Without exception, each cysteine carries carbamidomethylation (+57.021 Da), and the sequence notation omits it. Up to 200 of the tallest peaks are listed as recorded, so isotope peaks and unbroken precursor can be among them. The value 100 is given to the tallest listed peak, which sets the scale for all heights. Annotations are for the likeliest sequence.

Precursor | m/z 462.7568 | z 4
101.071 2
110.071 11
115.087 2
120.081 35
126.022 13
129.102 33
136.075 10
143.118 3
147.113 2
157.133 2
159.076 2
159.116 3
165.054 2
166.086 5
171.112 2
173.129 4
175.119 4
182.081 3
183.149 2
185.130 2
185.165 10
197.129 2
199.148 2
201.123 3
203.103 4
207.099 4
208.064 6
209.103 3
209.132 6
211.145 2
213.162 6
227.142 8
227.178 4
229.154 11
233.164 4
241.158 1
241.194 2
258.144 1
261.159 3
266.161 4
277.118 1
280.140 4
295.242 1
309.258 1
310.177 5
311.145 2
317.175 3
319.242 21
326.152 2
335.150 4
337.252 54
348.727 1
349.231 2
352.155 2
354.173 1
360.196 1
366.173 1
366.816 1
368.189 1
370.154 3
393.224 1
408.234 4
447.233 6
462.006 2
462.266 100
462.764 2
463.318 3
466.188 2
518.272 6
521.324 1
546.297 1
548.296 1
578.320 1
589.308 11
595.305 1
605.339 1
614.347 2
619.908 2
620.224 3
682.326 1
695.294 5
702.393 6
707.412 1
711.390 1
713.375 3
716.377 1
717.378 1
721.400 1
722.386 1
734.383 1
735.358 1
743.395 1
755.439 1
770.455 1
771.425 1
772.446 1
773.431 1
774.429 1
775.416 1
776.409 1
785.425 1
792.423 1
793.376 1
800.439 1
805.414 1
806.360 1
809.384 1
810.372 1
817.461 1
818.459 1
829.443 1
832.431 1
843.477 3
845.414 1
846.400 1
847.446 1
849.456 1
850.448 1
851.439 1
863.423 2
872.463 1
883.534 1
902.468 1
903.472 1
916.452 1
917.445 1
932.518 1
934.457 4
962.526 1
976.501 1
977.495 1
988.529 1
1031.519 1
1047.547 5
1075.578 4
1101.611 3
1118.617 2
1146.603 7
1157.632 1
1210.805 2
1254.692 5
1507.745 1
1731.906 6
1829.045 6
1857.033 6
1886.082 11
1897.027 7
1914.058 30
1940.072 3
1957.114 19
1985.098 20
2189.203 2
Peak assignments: [(182.081, "y1 +Y"), (310.177, "y2 +K"), (447.233, "y3 +H"), (518.272, "y4 +A"), (589.308, "y5 +A"), (702.393, "y6 +L"), (773.431, "y7 +A"), (902.468, "y8 +E"), (1031.519, "y9 +E"), (1507.745, "y13"), (213.162, "b2 +VL"), (1075.578, "b9"), (1146.603, "b10 +A"), (1731.906, "y15-NH3"), (185.165, "a2"), (1118.617, "a10"), (280.140, "internal-AAH"), (393.224, "internal-LAAH"), (408.234, "internal-AAHK"), (110.071, "Imm-H"), (120.081, "Imm-F"), (136.075, "Imm-Y"), (774.429, "y7 13C"), (903.472, "y8 13C")]
First choice: VLKKSNFEEALAAHKY
Conf.: 99%
Runners-up: none
Modified residues: none; Error: +2.1 ppm; From protein: Protein disulfide-isomerase (P4hb, P09103); Species: Mus musculus; Neutral mass: 1846.998 Da; Stretches of unproven order: V1-L2, K4-F7

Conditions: The specimen is from Mus musculus. Take into account that no protease digestion was applied to these peptides. Acquired on Q Exactive.